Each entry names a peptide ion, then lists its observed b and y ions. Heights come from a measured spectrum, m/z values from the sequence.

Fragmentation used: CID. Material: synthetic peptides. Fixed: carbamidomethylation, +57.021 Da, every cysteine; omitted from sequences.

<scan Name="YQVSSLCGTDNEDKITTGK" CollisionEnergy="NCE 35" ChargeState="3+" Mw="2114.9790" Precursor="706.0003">
<masses>204.134 260.160 292.129 305.182 324.208 381.721 391.198 406.230 446.243 478.230 503.264 519.314 560.778 565.262 611.302 639.812 647.409 678.346 719.828 762.436 776.370 799.344 819.886 838.376 855.886 863.402 891.478 895.398 906.409 912.936 956.933 985.444 996.445 1005.521 1111.472 1120.548 1221.596 1225.515 1278.617 1438.648 1469.585 1638.764</masses>
<heights>1 1 16 1 1 1 5 1 1 1 1 1 1 1 1 3 1 1 4 1 4 1 9 1 1 49 1 1 1 100 1 1 1 1 1 1 1 1 1 1 1 1</heights>
<label>"y2" "y5 2+" "b2" "y3" "y6 2+" "y7 2+" "b3" "y4" "y8 2+" "b4" "y9 2+" "y5" "y10 2+" "b5" "y11 2+" "y12 2+" "y6" "b6" "y13 2+" "y7" "y14 2+" "b14 2+" "y15 2+" "b7" "b15 2+" "y16 2+" "y8" "b8" "b16 2+" "y17 2+" "b17 2+" "b18 2+" "b9" "y9" "b10" "y10" "y11" "b11" "y12" "y13" "b13" "y15"</label>
</scan>

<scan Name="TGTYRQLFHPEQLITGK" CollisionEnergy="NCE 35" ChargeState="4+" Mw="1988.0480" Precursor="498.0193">
<masses>147.113 153.095 159.076 204.134 209.637 260.124 266.179 290.148 305.182 330.208 341.526 354.177 390.549 401.209 410.719 418.266 428.243 443.256 484.253 486.909 511.785 522.963 524.604 531.350 552.783 562.298 577.318 585.319 595.981 601.309 611.000 630.007 641.861 659.409 665.831 705.891 707.347 729.860 786.402 788.451 820.431 842.944 865.473 885.504 893.468 944.507 967.500 1022.563 1104.558</masses>
<heights>1 1 2 1 1 2 1 1 13 1 1 1 1 1 1 12 2 67 21 6 1 4 1 7 12 3 33 8 6 2 100 74 10 8 2 3 2 12 12 1 1 2 1 3 1 1 1 1 1</heights>
<label>"y1" "y3 2+" "b2" "y2" "y4 2+" "b3" "y5 2+" "b5 2+" "y3" "y6 2+" "y9 3+" "b6 2+" "y10 3+" "b10 3+" "b7 2+" "y4" "y11 3+" "y8 2+" "b8 2+" "b12 3+" "y9 2+" "y13 3+" "b13 3+" "y5" "b9 2+" "b14 3+" "y14 3+" "y10 2+" "b15 3+" "b10 2+" "y15 3+" "y16 3+" "y11 2+" "y6" "b11 2+" "y12 2+" "b6" "b12 2+" "b13 2+" "y7" "b7" "b14 2+" "y14 2+" "y8" "b15 2+" "y16 2+" "b8" "y9" "b9"</label>
</scan>

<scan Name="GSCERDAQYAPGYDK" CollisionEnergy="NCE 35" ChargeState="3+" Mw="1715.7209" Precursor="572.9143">
<masses>213.105 262.140 290.142 305.091 325.661 353.135 388.653 407.193 425.203 434.134 452.683 471.222 482.225 506.740 534.214 564.254 579.277 590.235 618.259 642.304 646.770 650.314 705.262 706.826 728.302 776.299 786.841 813.378 830.357 904.358 941.436 1012.473 1067.421 1127.500 1138.458</masses>
<heights>1 3 22 1 6 1 9 10 4 11 67 14 9 5 73 10 100 7 7 9 3 57 8 30 6 16 42 75 1 18 6 1 2 1 5</heights>
<label>"y3 2+" "y2" "y5 2+" "b3" "y6 2+" "b6 2+" "b7 2+" "y7 2+" "y3" "b4" "b8 2+" "y8 2+" "y4" "y9 2+" "b9 2+" "y10 2+" "y5" "b5" "b11 2+" "y11 2+" "b12 2+" "y6" "b6" "y12 2+" "b13 2+" "b7" "y13 2+" "y7" "y14 2+" "b8" "y8" "y9" "b9" "y10" "b10"</label>
</scan>

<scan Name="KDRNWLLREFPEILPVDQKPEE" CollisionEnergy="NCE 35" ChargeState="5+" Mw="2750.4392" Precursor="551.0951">
<masses>234.122 244.129 277.103 309.512 315.658 373.172 374.156 400.230 407.222 453.582 463.764 471.232 485.933 502.251 514.273 527.774 528.948 541.815 566.642 584.316 609.316 630.309 636.688 648.838 669.711 679.870 697.364 700.353 708.053 728.396 745.336 750.739 784.746 792.918 793.438 835.420 844.405 849.460 906.002 913.470 926.521 941.457 954.528 1054.542 1061.576</masses>
<heights>1 2 1 1 5 20 6 1 1 22 3 36 2 18 2 4 13 8 100 1 1 20 47 1 16 2 2 1 21 5 60 7 1 19 19 1 5 64 24 1 1 8 1 1 1</heights>
<label>"b5 3+" "b2" "y2" "b7 3+" "y5 2+" "y6 2+" "y3" "b3" "b6 2+" "b10 3+" "b7 2+" "y8 2+" "b11 3+" "y4" "b4" "y9 2+" "b12 3+" "b8 2+" "b13 3+" "y10 2+" "y15 3+" "y5" "b15 3+" "y11 2+" "b16 3+" "b10 2+" "y12 2+" "b5" "b17 3+" "b11 2+" "y6" "b18 3+" "y19 3+" "b12 2+" "b19 3+" "y14 2+" "y7" "b13 2+" "b14 2+" "y15 2+" "b7" "y8" "b15 2+" "y9" "b17 2+"</label>
</scan>

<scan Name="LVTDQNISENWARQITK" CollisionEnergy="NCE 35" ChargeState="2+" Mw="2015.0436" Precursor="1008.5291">
<masses>314.207 361.245 429.234 489.303 557.293 573.307 645.404 671.336 673.365 716.441 730.386 764.381 784.420 794.416 828.410 851.929 871.452 884.952 902.453 902.521 935.476 951.987 1000.495 1016.564 1114.537 1145.606 1232.638 1300.617 1345.722 1371.654 1459.765 1527.755 1587.824 1655.814 1702.851 1768.898 1803.898 1869.945</masses>
<heights>1 2 3 7 6 1 20 11 6 30 4 12 22 88 20 25 8 11 100 100 12 25 25 24 3 17 75 13 13 6 12 13 6 10 1 34 4 8</heights>
<label>"b3" "y3" "b4" "y4" "b5" "y9 2+" "y5" "b6" "y11 2+" "y6" "y12 2+" "b13 2+" "b7" "y13 2+" "b14 2+" "y14 2+" "b8" "b15 2+" "y15 2+" "y7" "b16 2+" "y16 2+" "b9" "y8" "b10" "y9" "y10" "b11" "y11" "b12" "y12" "b13" "y13" "b14" "y14" "b15" "y15" "b16"</label>
</scan>

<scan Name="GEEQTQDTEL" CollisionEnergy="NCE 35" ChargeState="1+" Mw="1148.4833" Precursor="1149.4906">
<masses>444.173 477.219 545.220 605.278 673.279 706.325 788.306 834.384 889.353 963.427 1018.396 1092.469</masses>
<heights>2 1 6 8 10 11 18 6 47 8 100 1</heights>
<label>"b4" "y4" "b5" "y5" "b6" "y6" "b7" "y7" "b8" "y8" "b9" "y9"</label>
</scan>

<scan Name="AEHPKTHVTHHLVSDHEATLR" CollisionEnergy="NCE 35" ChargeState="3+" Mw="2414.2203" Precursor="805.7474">
<masses>288.203 295.169 332.674 338.146 363.698 389.251 401.204 421.212 435.199 460.288 464.728 501.262 514.262 563.294 569.791 570.804 589.330 638.321 639.333 664.341 694.863 707.863 726.389 744.397 758.387 787.913 841.416 845.426 876.450 900.469 913.956 926.974 928.448 978.477 991.022 1001.516 1013.996 1027.517 1039.548 1064.520 1108.078 1121.062 1138.575 1140.601 1275.634 1277.660 1388.718 1414.719 1487.787 1515.766 1614.835 1689.846 1751.894</masses>
<heights>1 1 1 14 1 1 1 1 1 6 1 1 1 3 2 3 4 11 19 5 26 6 31 21 6 7 5 21 8 5 3 13 26 6 11 3 2 29 100 1 2 4 8 19 1 5 1 1 1 2 1 1 1</heights>
<label>"y2" "y5 2+" "b6 2+" "b3" "y6 2+" "y3" "b7 2+" "y7 2+" "b4" "y4" "y8 2+" "b9 2+" "y9 2+" "b5" "b10 2+" "y10 2+" "y5" "b11 2+" "y11 2+" "b6" "b12 2+" "y12 2+" "y6" "b13 2+" "y13 2+" "b14 2+" "y7" "b15 2+" "y15 2+" "b8" "b16 2+" "y16 2+" "y8" "b17 2+" "y17 2+" "b9" "b18 2+" "y9" "y18 2+" "b19 2+" "y19 2+" "b20 2+" "b10" "y10" "b11" "y11" "b12" "y12" "b13" "y13" "y14" "b15" "y15"</label>
</scan>

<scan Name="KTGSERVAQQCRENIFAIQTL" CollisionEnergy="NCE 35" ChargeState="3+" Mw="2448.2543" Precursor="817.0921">
<masses>230.150 233.150 252.127 287.171 330.177 361.208 374.203 415.230 474.292 479.259 503.246 543.289 545.329 623.304 659.347 682.853 692.398 701.354 758.416 765.876 805.482 829.453 846.430 879.439 919.525 952.973 957.511 988.492 1038.536 1045.034 1048.567 1082.052 1085.570 1109.063 1110.563 1159.587 1161.087 1204.668 1245.600 1364.699 1401.702 1492.758</masses>
<heights>1 2 1 1 1 3 1 1 1 1 1 1 1 1 15 1 3 4 11 2 34 1 1 15 2 18 1 47 2 100 1 2 1 76 20 8 14 1 1 1 1 1</heights>
<label>"b2" "y2" "b5 2+" "b3" "b6 2+" "y3" "b4" "b8 2+" "y4" "b9 2+" "b5" "b10 2+" "y5" "b11 2+" "b6" "y11 2+" "y6" "b12 2+" "b7" "b13 2+" "y7" "b8" "y14 2+" "b15 2+" "y8" "b16 2+" "b9" "b17 2+" "y17 2+" "b18 2+" "y9" "y18 2+" "b10" "b19 2+" "y19 2+" "b20 2+" "y20 2+" "y10" "b11" "y11" "b12" "y12"</label>
</scan>